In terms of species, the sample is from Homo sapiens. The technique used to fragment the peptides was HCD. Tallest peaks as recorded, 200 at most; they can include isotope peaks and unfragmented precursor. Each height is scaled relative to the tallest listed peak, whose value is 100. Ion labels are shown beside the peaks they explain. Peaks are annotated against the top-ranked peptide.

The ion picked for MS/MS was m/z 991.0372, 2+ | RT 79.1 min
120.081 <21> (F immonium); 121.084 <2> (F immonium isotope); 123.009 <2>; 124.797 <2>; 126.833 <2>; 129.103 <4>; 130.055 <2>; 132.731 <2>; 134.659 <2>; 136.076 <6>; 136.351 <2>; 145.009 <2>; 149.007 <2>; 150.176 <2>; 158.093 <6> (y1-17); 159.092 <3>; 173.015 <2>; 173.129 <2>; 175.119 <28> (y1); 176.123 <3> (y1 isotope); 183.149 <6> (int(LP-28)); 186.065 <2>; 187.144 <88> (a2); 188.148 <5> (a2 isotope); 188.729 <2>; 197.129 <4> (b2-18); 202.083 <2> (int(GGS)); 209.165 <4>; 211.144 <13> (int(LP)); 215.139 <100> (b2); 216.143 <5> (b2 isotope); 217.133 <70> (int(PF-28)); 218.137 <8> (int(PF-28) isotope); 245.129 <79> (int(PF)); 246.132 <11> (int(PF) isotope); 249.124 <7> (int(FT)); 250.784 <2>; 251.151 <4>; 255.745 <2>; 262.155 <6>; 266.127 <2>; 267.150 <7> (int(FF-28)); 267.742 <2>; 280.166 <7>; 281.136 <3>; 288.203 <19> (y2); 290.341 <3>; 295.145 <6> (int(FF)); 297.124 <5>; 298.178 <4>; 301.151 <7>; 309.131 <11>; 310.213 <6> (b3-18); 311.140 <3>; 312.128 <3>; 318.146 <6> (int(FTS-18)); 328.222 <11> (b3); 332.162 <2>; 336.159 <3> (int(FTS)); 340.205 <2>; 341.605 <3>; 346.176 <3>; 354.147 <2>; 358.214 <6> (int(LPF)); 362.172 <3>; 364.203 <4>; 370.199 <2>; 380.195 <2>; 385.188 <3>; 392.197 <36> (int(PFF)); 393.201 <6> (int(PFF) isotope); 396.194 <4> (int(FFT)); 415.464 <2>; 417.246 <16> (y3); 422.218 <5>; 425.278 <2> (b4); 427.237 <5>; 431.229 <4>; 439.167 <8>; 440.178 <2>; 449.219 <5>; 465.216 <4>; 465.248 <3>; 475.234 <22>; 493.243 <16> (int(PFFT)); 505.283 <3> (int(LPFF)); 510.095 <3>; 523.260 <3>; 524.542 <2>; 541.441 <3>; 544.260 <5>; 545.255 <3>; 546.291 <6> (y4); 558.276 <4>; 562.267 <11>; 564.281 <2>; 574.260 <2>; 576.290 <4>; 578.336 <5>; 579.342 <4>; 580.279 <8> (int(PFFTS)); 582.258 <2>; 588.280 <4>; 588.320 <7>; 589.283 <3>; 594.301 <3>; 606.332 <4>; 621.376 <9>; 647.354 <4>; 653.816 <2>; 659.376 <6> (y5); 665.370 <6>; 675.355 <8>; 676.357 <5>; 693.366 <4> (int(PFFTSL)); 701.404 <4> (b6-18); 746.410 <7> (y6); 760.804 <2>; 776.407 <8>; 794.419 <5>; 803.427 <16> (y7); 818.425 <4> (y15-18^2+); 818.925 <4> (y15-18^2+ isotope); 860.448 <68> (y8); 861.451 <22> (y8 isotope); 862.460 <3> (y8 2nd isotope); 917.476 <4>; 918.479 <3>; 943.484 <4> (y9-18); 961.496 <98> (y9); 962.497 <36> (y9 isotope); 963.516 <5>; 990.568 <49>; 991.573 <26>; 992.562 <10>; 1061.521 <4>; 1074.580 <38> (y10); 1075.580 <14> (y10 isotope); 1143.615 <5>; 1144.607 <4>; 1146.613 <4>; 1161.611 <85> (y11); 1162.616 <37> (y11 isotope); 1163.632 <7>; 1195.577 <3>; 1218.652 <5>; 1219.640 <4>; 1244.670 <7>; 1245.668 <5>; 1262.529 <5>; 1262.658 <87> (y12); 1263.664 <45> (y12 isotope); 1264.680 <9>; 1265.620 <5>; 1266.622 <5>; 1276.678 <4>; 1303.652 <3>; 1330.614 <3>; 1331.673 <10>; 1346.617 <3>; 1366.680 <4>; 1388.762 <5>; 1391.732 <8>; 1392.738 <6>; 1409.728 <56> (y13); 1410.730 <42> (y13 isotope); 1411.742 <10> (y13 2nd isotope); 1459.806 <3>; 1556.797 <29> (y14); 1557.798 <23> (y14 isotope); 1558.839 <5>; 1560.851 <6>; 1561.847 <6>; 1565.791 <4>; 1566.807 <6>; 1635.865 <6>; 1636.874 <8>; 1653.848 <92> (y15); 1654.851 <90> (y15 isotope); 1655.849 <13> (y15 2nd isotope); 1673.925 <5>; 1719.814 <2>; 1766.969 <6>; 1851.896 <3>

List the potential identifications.
TLLPFFTSLTGGSLEELR (99%)

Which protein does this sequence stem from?
DNA-dependent protein kinase catalytic subunit (PRKDC, P78527), residues 1694 to 1711.

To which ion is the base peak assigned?
Peak m/z 215.139 -> b2: the first 2 residues (TL), charge 1+.

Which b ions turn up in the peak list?
b2, b3 and b4.